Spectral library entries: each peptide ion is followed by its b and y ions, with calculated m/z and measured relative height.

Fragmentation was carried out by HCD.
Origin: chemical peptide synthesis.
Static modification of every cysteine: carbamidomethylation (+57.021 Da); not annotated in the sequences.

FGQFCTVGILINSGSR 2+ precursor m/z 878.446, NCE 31
175.119	45 = y(1),
205.097	18 = b(2),
333.156	82 = b(3),
406.204	9 = y(4),
480.224	4 = b(4),
520.247	35 = y(5),
633.331	8 = y(6),
746.416	32 = y(7),
859.500	32 = y(8),
897.392	7 = b(8),
916.521	100 = y(9),
1010.476	4 = b(9),
1015.589	12 = y(10),
1116.637	50 = y(11),
1123.560	2 = b(10),
1276.668	27 = y(12),
1423.736	20 = y(13)

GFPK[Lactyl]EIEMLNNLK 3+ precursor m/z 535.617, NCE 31
147.113	34 = y(1),
205.097	43 = b(2),
260.197	36 = y(2),
302.150	3 = b(3),
366.707	20 = y(6)++,
374.240	11 = y(3),
488.283	99 = y(4),
502.266	12 = b(4),
559.284	1 = b(9)++,
601.367	96 = y(5),
631.309	57 = b(5),
673.326	4 = b(11)++,
700.876	44 = y(11)++,
732.407	100 = y(6),
744.393	18 = b(6),
861.450	63 = y(7),
873.435	4 = b(7),
974.534	7 = y(8),
1004.476	3 = b(8),
1103.577	10 = y(9),
1345.646	2 = b(11)

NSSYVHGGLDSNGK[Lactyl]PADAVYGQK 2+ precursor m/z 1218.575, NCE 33
147.113	11 = y(1),
202.082	19 = b(2),
275.171	10 = y(2),
289.114	8 = b(3),
332.193	50 = y(3),
452.178	16 = b(4),
495.256	95 = y(4),
551.246	8 = b(5),
594.325	21 = y(5),
665.362	43 = y(6),
688.305	29 = b(6),
745.326	14 = b(7),
780.389	15 = y(7),
802.348	10 = b(8),
851.426	4 = y(8),
915.432	9 = b(9),
921.916	7 = b(18)++,
943.456	23 = y(18)++,
948.479	100 = y(9),
1030.459	24 = b(10),
1117.491	7 = b(11),
1148.595	6 = y(10),
1205.616	13 = y(11),
1231.534	11 = b(12),
1288.555	14 = b(13),
1406.691	9 = y(13),
1488.671	45 = b(14),
1521.718	5 = y(14),
1691.823	4 = y(16),
1748.845	14 = y(17),
1771.788	5 = b(17),
1842.825	6 = b(18),
1885.904	5 = y(18)

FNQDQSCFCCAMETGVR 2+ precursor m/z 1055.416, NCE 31
175.119	100 = y(1),
262.119	10 = b(2),
331.209	37 = y(3),
390.177	4 = b(3),
432.257	13 = y(4),
505.204	13 = b(4),
561.299	8 = y(5),
692.340	16 = y(6),
720.295	4 = b(6),
763.377	14 = y(7),
860.831	3 = y(14)++,
880.325	3 = b(7),
923.407	17 = y(8),
924.860	3 = y(15)++,
981.882	1 = y(16)++,
1027.394	1 = b(8),
1083.438	24 = y(9),
1230.506	10 = y(10),
1347.455	1 = b(10),
1390.537	13 = y(11),
1477.569	10 = y(12),
1605.628	1 = y(13),
1720.655	4 = y(14)

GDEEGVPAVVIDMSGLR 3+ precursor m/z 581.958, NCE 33
173.056	13 = b(2),
175.119	11 = y(1),
288.203	2 = y(2),
302.098	9 = b(3),
345.224	11 = y(3),
396.208	1 = y(7)++,
431.141	4 = b(4),
432.257	26 = y(4),
488.162	4 = b(5),
563.297	56 = y(5),
579.321	6 = y(11)++,
587.231	15 = b(6),
678.324	100 = y(6),
684.284	2 = b(7),
755.321	18 = b(8),
791.408	81 = y(7),
854.389	18 = b(9),
890.476	45 = y(8),
953.457	5 = b(10),
989.545	17 = y(9),
1060.582	8 = y(10),
1157.635	10 = y(11)

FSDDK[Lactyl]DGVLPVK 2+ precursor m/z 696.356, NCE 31
147.113	41 = y(1),
235.108	26 = b(2),
246.181	6 = y(2),
343.234	100 = y(3),
350.135	5 = b(3),
456.318	26 = y(4),
464.279	6 = y(8)++,
465.162	13 = b(4),
521.793	5 = y(9)++,
555.386	2 = y(5),
573.769	1 = b(10)++,
612.408	27 = y(6),
623.304	1 = b(11)++,
665.278	1 = b(5),
727.435	29 = y(7),
780.305	1 = b(6),
837.326	4 = b(7),
927.551	19 = y(8),
936.395	2 = b(8),
1042.578	19 = y(9),
1049.479	4 = b(9),
1157.605	27 = y(10),
1244.637	17 = y(11)

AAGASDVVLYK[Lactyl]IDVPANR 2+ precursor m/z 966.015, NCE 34
136.074	7 = imm Y,
143.081	7 = b(2),
175.119	17 = y(1),
200.103	19 = b(3),
271.140	9 = b(4),
289.162	3 = y(2),
358.172	4 = b(5),
360.199	3 = y(3),
457.252	100 = y(4),
473.199	16 = b(6),
556.320	86 = y(5),
572.267	19 = b(7),
671.336	39 = b(8),
671.347	39 = y(6),
784.420	37 = b(9),
784.431	37 = y(7),
786.419	4 = b(15)++,
947.483	3 = b(10),
984.547	45 = y(8),
1147.599	71 = b(11),
1147.611	71 = y(9),
1260.683	69 = b(12),
1260.695	69 = y(10),
1359.763	46 = y(11),
1458.832	7 = y(12),
1571.832	2 = b(15),
1573.858	6 = y(13),
1660.891	7 = y(14)